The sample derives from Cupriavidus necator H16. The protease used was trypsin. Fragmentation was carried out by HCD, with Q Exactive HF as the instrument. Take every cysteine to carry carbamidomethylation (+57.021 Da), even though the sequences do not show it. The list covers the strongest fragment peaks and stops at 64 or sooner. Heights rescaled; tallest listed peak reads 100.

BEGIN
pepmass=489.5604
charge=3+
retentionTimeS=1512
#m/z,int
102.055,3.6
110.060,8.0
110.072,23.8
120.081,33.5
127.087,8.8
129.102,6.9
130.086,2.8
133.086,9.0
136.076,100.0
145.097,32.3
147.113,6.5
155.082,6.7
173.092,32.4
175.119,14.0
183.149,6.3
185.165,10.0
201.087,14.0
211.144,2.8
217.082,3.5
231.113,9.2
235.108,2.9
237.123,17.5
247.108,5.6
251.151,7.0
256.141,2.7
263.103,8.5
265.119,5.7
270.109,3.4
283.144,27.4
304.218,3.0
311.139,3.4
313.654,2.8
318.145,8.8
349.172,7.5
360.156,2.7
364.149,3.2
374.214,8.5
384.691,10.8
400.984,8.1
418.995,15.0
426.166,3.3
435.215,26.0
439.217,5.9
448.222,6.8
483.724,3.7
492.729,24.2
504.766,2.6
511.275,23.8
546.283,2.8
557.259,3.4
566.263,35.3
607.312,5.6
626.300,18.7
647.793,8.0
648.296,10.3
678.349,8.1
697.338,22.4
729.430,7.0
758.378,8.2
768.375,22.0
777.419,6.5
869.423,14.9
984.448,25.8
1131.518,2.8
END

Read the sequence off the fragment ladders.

Given a precursor m/z of 489.5604 and a charge of 3+, the neutral mass equals 1465.659 Da.

y series | from C-terminus | start H2O + H+ (19.018):
y1 175.119: +156.101 = R
y3 374.214: +199.095 = possibly A + Q (order not shown)
y4 511.275: +137.061 = H
y5 626.300: +115.025 = D
y6 697.338: +71.038 = A
y7 768.375: +71.037 = A
y8 869.423: +101.048 = T
y9 984.448: +115.025 = D
y10 1131.518: +147.070 = F
Gap between the last y ion and the whole peptide (MH+): 335.15 = a gap, not read here

These steps get as far as [335.15 Da]FDTAADH[199.095 Da]R, leaving the gaps open.

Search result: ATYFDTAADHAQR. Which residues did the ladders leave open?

ATY weighs 335.148, for the gap of 335.15.
AQ weighs 199.096, for the gap of 199.095.
Calculated mass 1465.659 Da; observed 1465.659 Da.

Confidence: 99%
Fragment annotation: 110.072 Imm-H; 120.081 Imm-F; 136.076 Imm-Y; 145.097 a2; 155.082 b2-H2O; 173.092 b2; 175.119 y1; 217.082 int(DT); 235.108 int(FD-CO); 237.123 int(TY-CO); 247.108 int(TY-H2O); 256.141 y4^2; 263.103 int(FD); 265.119 int(TY); 283.144 int(YF-CO); 311.139 int(YF); 313.654 y5^2; 318.145 b3-H2O; 349.172 y6^2; 364.149 int(FDT); 374.214 y3; 384.691 y7^2; 426.166 int(YFD); 435.215 y8^2; 483.724 y9-H2O^2; 492.729 y9^2; 511.275 y4; 557.259 y10-H2O^2; 566.263 y10^2; 626.300 y5; 647.793 y11^2; 648.296 y11^2 iso1; 697.338 y6; 768.375 y7; 869.423 y8; 984.448 y9; 1131.518 y10